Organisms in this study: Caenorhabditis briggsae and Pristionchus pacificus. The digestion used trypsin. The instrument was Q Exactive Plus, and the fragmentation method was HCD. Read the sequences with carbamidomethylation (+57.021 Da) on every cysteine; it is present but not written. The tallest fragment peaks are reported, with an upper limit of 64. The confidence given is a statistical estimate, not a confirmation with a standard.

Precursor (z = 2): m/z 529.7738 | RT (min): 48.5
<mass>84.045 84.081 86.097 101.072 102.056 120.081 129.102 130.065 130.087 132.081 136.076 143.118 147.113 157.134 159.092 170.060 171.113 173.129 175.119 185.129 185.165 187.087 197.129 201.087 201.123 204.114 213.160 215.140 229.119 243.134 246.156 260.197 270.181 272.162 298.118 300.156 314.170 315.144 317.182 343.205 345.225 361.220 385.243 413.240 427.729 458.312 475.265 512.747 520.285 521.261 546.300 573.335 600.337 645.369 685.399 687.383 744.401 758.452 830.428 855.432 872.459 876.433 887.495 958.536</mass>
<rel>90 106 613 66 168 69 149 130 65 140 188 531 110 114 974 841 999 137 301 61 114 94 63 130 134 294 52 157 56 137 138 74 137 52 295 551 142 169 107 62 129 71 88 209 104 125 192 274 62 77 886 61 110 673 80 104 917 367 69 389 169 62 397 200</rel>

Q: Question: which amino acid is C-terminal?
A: Arginine (R)

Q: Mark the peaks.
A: 175.119 -> y1 +R, 246.156 -> y2 +A, 345.225 -> y3 +V, 458.312 -> y4 +I, 573.335 -> y5 +D, 687.383 -> y6 +N, 744.401 -> y7 +G, 872.459 -> y8 +Q, 315.144 -> b2 +WQ, 855.432 -> y8-17, 427.729 -> y8-18^2, 298.118 -> b2-17, 521.261 -> precursor-17^2, 84.045 -> imm(Q-17), 86.097 -> imm(L/I), 101.072 -> imm(Q), 159.092 -> imm(W)

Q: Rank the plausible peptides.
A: WQGNDIVAR
Match confidence: very strong
Could also be: -
Another precursor seems to contribute: VAELVANSVR, 2+, precursor 529.30. Ions: 171.113 -> b2, 300.156 -> b3, 361.220 -> y3, 413.240 -> b4, 475.265 -> y4, 546.300 -> y5, 645.369 -> y6, 758.452 -> y7, 887.495 -> y8, 958.536 -> y9